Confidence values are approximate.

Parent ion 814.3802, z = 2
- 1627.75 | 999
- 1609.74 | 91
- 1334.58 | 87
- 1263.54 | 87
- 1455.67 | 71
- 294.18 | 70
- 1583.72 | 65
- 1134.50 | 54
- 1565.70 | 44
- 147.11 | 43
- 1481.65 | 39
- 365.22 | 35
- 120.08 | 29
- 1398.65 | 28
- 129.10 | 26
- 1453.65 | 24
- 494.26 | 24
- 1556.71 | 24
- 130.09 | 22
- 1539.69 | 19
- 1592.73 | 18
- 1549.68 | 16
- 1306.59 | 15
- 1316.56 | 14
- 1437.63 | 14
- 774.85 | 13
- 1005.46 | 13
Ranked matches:
1. ATGPNGEALTAEEAFK with a sodium ion in place of a proton (+21.982 Da); the site is not settled (0.90)
Measured neutral mass: 1626.746 Da
Peak annotations: 1627.75 p, 1334.58 b14, 1263.54 b13, 1455.67 y14, 294.18 y2, 1134.50 b12, 147.11 y1, 1481.65 b15, 365.22 y3, 120.08 imm F, 1398.65 y13, 129.10 y1-H2O, 1453.65 a15, 494.26 y4, 1556.71 y15, 130.09 y1-NH3, 1539.69 y15-NH3, 1306.59 a14, 1316.56 b14-H2O, 1005.46 b11

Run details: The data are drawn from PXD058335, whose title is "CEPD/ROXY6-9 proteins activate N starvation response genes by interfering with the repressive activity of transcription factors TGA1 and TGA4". Sample organism: Arabidopsis thaliana. Recorded for this sample: strain: Col-0; material: root; treatment: biotin 150 µM, 1 h; extract: streptavidin pull-down of biotinylated proteins. Enzymatic digestion was performed using trypsin. Instrument used: Q Exactive HF. Fragments with a clear isotope pattern were recalculated as singly charged ions.